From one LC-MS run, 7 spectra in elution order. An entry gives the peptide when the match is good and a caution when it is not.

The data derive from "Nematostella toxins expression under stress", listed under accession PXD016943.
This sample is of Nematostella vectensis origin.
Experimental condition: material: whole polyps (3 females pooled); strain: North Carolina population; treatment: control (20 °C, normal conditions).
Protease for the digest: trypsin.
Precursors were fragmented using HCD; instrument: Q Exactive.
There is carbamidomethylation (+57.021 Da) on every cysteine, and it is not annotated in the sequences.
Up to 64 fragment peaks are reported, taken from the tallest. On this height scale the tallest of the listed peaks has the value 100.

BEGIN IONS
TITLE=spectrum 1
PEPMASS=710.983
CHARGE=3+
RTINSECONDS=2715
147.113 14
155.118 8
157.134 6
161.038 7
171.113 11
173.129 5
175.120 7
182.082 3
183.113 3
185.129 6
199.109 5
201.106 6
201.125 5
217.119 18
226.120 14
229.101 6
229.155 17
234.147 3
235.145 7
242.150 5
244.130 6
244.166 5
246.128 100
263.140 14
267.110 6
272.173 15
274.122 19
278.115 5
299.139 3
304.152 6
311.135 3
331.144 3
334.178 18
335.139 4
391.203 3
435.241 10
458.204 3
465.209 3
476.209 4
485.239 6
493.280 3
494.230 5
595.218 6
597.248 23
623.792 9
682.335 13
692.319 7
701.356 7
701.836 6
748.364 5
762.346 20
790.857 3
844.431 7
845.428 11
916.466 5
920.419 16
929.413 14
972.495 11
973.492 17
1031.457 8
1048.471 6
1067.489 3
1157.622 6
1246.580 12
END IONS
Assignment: CIGGYYGNPTQGTPDDCKK (moderate)
Labelled peaks:
| m/z | ion |
|---|---|
| 246.128 | a2 |
| 762.346 | y6 |
| 274.122 | b2 |
| 920.419 | y8 |
| 929.413 | y17(2+) |
| 147.113 | y1 |
| 1246.580 | y11 |
| 435.241 | y3 |
| 623.792 | y11(2+) |
| 1031.457 | y9-17 |
| 1048.471 | y9 |
| 485.239 | int PTQGT |
| 278.115 | int GGY |
| 335.139 | int YGN |
| 790.857 | y14(2+) |
| 331.144 | b3 |

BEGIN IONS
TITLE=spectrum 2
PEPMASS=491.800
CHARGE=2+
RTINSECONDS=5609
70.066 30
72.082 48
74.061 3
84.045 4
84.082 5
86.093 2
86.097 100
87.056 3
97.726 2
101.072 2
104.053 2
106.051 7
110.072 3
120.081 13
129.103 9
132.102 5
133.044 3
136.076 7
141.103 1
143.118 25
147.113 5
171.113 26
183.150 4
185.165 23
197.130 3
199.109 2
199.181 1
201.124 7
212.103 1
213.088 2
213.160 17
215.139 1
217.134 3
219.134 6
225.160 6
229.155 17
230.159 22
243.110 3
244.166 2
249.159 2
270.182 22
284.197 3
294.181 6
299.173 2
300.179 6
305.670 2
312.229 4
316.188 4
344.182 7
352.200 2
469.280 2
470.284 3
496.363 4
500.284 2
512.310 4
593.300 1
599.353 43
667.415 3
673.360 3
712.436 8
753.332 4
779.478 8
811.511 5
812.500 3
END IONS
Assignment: not identified

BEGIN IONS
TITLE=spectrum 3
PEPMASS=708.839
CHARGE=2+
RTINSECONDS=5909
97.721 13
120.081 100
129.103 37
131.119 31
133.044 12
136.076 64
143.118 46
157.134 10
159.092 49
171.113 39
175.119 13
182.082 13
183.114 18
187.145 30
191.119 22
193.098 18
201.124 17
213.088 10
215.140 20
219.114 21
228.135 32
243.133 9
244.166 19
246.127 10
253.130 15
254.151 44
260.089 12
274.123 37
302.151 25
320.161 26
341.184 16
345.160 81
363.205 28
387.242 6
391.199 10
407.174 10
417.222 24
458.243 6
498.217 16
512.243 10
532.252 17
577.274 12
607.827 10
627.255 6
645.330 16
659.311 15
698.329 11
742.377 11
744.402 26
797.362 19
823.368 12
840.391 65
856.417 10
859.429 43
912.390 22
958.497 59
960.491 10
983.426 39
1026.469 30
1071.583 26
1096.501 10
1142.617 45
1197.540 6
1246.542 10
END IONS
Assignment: AVGYWPDKGNFY (moderate)
Labelled peaks:
| m/z | ion |
|---|---|
| 120.081 | imm(F) |
| 840.391 | y7 |
| 136.076 | imm(Y) |
| 159.092 | imm(W) |
| 143.118 | a2 |
| 171.113 | b2 |
| 228.135 | b3 |
| 1026.469 | y8 |
| 363.205 | a4 |
| 320.161 | int VGY |
| 341.184 | int PDK |
| 182.082 | y1 |
| 577.274 | b5 |
| 823.368 | y7-17 |
| 407.174 | int GYW |
| 391.199 | b4 |

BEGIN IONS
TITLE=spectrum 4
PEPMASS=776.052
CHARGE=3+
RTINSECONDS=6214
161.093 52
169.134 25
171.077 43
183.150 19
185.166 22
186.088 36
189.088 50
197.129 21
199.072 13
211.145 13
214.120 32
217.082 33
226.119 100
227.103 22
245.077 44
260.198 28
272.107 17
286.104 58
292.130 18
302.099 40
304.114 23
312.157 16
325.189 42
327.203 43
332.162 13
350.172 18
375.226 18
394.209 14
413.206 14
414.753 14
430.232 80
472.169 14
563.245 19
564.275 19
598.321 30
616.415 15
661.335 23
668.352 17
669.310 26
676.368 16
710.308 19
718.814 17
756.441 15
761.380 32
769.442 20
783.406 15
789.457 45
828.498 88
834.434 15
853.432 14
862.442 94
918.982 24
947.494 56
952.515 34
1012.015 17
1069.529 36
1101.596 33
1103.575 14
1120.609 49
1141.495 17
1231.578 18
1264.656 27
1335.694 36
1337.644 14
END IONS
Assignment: STDEGLGTMVAYGTDPDRLSLK (very strong)
Modifications: none
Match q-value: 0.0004
Species: Nematostella vectensis
Labelled peaks:
| m/z | ion |
|---|---|
| 862.442 | y16(2+) |
| 828.498 | y7 |
| 286.104 | b3-18 |
| 947.494 | y18(2+) |
| 161.093 | a2 |
| 189.088 | b2 |
| 171.077 | b2-18 |
| 302.099 | int DEG |
| 1069.529 | y20(2+) |
| 1335.694 | y12 |
| 1101.596 | y10 |
| 260.198 | y2 |
| 1264.656 | y11 |
| 918.982 | y17(2+) |
| 304.114 | b3 |
| 292.130 | int AYG |
| 668.352 | y12(2+) |
| 1012.015 | y19(2+) |
| 783.406 | y14(2+) |
| 616.415 | y5 |
| 853.432 | y16-18(2+) |
| 414.753 | y7(2+) |
| 472.169 | b5-18 |
| 332.162 | int TMV |

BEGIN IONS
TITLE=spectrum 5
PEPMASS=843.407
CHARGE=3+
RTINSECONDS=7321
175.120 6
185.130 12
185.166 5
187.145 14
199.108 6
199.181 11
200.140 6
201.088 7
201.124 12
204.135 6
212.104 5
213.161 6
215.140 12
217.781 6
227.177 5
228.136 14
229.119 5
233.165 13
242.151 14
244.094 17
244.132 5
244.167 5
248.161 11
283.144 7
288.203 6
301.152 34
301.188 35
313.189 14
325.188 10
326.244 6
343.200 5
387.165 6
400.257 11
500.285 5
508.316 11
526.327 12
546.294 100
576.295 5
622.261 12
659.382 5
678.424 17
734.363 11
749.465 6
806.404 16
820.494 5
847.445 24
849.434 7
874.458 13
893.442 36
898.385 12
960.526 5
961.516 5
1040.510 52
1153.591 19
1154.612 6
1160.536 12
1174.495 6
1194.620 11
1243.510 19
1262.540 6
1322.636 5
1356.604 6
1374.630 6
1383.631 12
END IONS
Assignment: AISNHEDMFESLLFSDQYVGPK with an M+1 precursor (strong)
Modifications: none
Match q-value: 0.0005
Species: Nematostella vectensis
Labelled peaks:
| m/z | ion |
|---|---|
| 546.294 | y5-17 |
| 1040.510 | y9 |
| 893.442 | y8 |
| 301.188 | y3 |
| 1243.510 | b11-18 |
| 1153.591 | y10 |
| 244.094 | int DQ |
| 806.404 | y7 |
| 185.130 | b2 |
| 898.385 | b8 |
| 622.261 | b11-18(2+) |
| 201.124 | int IS |
| 199.181 | int LL-28 |
| 400.257 | y4 |
| 1356.604 | b12-18 |
| 1174.495 | b10 |
| 244.167 | y2 |
| 227.177 | int LL |

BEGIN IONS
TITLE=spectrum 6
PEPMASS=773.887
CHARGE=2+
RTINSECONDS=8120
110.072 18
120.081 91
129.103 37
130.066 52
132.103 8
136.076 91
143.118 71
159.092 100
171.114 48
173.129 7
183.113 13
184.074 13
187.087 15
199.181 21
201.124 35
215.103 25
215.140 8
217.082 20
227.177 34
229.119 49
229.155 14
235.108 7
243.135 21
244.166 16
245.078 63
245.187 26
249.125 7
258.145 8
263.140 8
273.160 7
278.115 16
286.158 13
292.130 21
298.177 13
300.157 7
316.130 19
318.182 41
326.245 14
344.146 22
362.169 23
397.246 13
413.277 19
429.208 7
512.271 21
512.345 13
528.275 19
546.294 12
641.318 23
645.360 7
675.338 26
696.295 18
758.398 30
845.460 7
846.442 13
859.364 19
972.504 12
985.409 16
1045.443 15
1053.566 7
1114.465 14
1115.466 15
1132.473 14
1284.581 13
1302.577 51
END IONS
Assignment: GHDLSADYWSLGIL (strong)
Modifications: none
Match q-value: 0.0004
Species: Nematostella vectensis
Labelled peaks:
| m/z | ion |
|---|---|
| 159.092 | imm(W) |
| 136.076 | imm(Y) |
| 1302.577 | b12 |
| 227.177 | y2-18 |
| 245.187 | y2 |
| 859.364 | b8 |
| 696.295 | b7 |
| 110.072 | imm(H) |
| 1045.443 | b9 |
| 1115.466 | b10-18 M+1 |
| 1114.465 | b10-18 |
| 1132.473 | b10 |
| 1284.581 | b12-18 |
| 132.103 | y1 |
| 258.145 | int SLG |

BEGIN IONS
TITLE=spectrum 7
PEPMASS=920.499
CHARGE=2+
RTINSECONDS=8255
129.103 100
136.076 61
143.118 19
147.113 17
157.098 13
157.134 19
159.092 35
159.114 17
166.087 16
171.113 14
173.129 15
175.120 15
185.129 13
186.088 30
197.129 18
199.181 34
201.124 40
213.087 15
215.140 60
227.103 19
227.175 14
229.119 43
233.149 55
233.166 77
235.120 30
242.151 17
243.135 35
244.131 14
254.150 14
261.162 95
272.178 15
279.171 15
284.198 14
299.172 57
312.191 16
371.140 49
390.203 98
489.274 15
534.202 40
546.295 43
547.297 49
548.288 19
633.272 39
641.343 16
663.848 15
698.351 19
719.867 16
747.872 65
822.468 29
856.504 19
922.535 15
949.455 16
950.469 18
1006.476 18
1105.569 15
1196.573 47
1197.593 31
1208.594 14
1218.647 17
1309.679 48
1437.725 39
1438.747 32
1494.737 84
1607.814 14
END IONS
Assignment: FLEVPHVVDCLQGILT (very strong)
Modifications: only the fixed ones
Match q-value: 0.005
Species: Nematostella vectensis
Labelled peaks:
| m/z | ion |
|---|---|
| 390.203 | b3 |
| 261.162 | b2 |
| 1494.737 | b13 |
| 233.166 | a2 |
| 747.872 | b13(2+) |
| 215.140 | y2-18 |
| 299.172 | int LQG |
| 233.149 | y2 |
| 1309.679 | b11 |
| 1196.573 | b10 |
| 1437.725 | b12 |
| 489.274 | b4 |
| 284.198 | int GIL |
| 1607.814 | b14 |